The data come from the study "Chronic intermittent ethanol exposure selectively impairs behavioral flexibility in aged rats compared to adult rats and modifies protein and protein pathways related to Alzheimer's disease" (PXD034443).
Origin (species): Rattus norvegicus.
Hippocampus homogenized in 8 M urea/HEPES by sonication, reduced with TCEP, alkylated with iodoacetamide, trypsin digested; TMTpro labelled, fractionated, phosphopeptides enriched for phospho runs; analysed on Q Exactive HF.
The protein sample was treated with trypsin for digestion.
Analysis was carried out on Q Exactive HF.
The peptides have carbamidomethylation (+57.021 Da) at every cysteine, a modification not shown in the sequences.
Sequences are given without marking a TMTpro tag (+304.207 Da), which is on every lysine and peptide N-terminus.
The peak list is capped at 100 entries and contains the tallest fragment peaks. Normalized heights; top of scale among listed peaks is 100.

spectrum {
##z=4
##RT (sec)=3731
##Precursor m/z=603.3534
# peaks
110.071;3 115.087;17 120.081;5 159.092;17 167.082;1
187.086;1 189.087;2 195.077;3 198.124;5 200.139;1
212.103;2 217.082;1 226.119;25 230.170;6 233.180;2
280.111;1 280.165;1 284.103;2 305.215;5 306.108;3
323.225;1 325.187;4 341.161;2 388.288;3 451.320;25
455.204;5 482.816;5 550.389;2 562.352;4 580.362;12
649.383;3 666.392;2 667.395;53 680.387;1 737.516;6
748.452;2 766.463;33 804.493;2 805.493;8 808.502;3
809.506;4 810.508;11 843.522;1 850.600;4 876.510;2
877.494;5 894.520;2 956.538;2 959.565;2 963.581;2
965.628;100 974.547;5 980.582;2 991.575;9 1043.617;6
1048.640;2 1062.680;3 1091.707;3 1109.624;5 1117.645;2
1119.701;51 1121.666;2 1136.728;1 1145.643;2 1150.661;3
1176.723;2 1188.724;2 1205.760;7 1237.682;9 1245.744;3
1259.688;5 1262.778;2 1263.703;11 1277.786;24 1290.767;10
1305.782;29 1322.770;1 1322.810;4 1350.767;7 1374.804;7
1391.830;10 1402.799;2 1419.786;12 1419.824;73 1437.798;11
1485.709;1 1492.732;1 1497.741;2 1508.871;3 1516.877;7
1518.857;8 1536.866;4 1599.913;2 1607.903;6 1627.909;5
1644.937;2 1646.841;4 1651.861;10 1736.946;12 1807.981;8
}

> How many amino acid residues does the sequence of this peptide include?
It contains 13 residues.

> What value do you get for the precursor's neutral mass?
The neutral mass is 2409.384 Da, from (m/z − 1.00728) × 4.

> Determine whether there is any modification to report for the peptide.
Nope.

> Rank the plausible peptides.
KLDPGWNPQVSEK
Confidence: near certain, 99%

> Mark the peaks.
b3 at 965.628 | b7 at 1419.824 | y3 at 667.395 | b5 at 1119.701 | y4 at 766.463 | b6 at 1305.782 | internal PQ at 226.119 | y1 at 451.320 | a6 at 1277.786 | imm W at 159.092 | y2 at 580.362 | a7 at 1391.830 | y6 at 991.575 | b8 at 1516.877 | b1 at 737.516 | internal PGWN at 455.204 | whole tag at 305.215 | y5-NH3 at 877.494 | y6-NH3 at 974.547 | internal PQ-CO at 198.124 | b9-NH3 at 1627.909 | b2 at 850.600 | internal PQV at 325.187 | y2-H2O at 562.352 | y3-H2O at 649.383 | b4 at 1062.680 | a5 at 1091.707 | b7-NH3 at 1402.799 | y5 at 894.520 | y4-H2O at 748.452 | internal PGW at 341.161 | y5-H2O at 876.510 | b9 at 1644.937 | internal SE-CO at 189.087 | internal NP at 212.103 | internal SE at 217.082